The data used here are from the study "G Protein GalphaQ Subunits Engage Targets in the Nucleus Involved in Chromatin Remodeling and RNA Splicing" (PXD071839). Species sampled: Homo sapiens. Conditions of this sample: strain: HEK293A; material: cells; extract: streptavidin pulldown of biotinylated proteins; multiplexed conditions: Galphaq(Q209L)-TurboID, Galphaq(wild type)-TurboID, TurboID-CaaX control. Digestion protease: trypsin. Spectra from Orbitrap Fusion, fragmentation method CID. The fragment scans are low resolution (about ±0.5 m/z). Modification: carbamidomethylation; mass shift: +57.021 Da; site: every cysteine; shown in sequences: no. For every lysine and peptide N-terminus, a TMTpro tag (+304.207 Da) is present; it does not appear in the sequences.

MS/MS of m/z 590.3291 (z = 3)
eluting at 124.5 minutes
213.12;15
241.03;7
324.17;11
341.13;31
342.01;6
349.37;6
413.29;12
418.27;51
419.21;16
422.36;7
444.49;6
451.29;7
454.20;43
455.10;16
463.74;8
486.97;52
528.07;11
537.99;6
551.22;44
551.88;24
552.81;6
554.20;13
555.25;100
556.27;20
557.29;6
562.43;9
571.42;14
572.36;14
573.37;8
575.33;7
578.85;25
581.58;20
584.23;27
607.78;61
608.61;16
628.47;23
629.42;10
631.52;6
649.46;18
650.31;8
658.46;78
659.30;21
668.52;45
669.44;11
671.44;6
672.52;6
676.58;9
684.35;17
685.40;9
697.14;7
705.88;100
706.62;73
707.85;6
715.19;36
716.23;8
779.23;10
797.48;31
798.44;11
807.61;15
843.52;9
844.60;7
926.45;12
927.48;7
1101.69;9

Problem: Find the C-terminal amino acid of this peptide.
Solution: H = histidine.

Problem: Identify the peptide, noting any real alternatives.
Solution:
1. IPLSQEEITLQGH	99%

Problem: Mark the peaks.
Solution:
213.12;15 y2
241.03;7 ?
324.17;11 y3-NH3
341.13;31 y3
342.01;6 ?
349.37;6 ?
413.29;12 ?
418.27;51 b1
419.21;16 b1 13C
422.36;7 ?
444.49;6 ?
451.29;7 ?
454.20;43 y4
455.10;16 y4 13C
463.74;8 y8++
486.97;52 b6++
528.07;11 y9++
537.99;6 ?
551.22;44 b7++
551.88;24 ?
552.81;6 ?
554.20;13 ?
555.25;100 y5
556.27;20 y5 13C
557.29;6 ?
562.43;9 y10-H2O++
571.42;14 y10++
572.36;14 ?
573.37;8 ?
575.33;7 ?
578.85;25 ?
581.58;20 ?
584.23;27 ?
607.78;61 b8++
608.61;16 ?
628.47;23 b3
629.42;10 b3 13C
631.52;6 ?
649.46;18 b9-H2O++
650.31;8 ?
658.46;78 b9++
659.30;21 ?
668.52;45 y6
669.44;11 y6 13C
671.44;6 ?
672.52;6 ?
676.58;9 y12++
684.35;17 ?
685.40;9 ?
697.14;7 ?
705.88;100 b10-H2O++
706.62;73 ?
707.85;6 ?
715.19;36 b10++
716.23;8 ?
779.23;10 b11++
797.48;31 y7
798.44;11 y7 13C
807.61;15 b12++
843.52;9 b5
844.60;7 ?
926.45;12 y8
927.48;7 y8 13C
1101.69;9 b7